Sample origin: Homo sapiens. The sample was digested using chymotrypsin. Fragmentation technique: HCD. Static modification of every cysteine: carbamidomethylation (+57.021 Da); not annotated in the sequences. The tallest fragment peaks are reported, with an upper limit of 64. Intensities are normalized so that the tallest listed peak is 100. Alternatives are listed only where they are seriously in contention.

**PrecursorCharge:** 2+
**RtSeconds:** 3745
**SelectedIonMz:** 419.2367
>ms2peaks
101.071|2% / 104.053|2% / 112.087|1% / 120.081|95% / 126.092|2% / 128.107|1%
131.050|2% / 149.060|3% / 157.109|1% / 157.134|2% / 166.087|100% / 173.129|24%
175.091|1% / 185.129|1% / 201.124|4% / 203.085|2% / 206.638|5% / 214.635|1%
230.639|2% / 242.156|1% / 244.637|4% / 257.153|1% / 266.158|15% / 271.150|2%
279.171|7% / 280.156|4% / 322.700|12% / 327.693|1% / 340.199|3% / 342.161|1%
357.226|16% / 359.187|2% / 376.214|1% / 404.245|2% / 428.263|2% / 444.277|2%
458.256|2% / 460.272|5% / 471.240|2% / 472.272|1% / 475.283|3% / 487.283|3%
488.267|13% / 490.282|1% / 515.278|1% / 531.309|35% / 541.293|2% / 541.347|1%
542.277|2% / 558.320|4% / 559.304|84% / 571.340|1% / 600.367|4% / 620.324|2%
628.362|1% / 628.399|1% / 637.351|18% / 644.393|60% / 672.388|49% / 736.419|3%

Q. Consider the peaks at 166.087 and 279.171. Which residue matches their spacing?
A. Here the gap is 113.084, a match for leucine or isoleucine (L/I) with its residue mass of 113.084.

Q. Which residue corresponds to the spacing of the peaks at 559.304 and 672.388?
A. The gap equals 113.084 and corresponds to leucine or isoleucine (L/I), which has a residue mass of 113.084.

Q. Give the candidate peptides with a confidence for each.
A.
1. TVRMALF (0.99)

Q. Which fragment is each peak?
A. y1 = 166.087, imm F = 120.081, b5 = 559.304, a6 = 644.393, b6 = 672.388, a5 = 531.309, a2 = 173.129, y5 = 637.351, b3 = 357.226, b4 = 488.267, y2 = 279.171, a4 = 460.272, b4^2 = 244.637, b5^2 = 280.156, b2 = 201.124, b3-NH3 = 340.199, y6 = 736.419, int AL-CO = 157.134, imm M = 104.053, b5-H2O = 541.293, b5-H2O^2 = 271.150, b4-NH3 = 471.240, b5-NH3 = 542.277, y5-NH3 = 620.324, int MA = 203.085, int RMA = 359.187, int VRMA = 458.256, int AL = 185.129, b6-H2O^2 = 327.693, int RMAL = 472.272, int MA-CO = 175.091, imm R-NH3 = 112.087

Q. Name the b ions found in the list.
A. b2, b3, b4, b5 and b6.

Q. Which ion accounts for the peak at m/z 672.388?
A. Peak m/z 672.388 -> b6: the first 6 residues (TVRMAL), charge 1+.

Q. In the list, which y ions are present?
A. y1, y2, y5 and y6.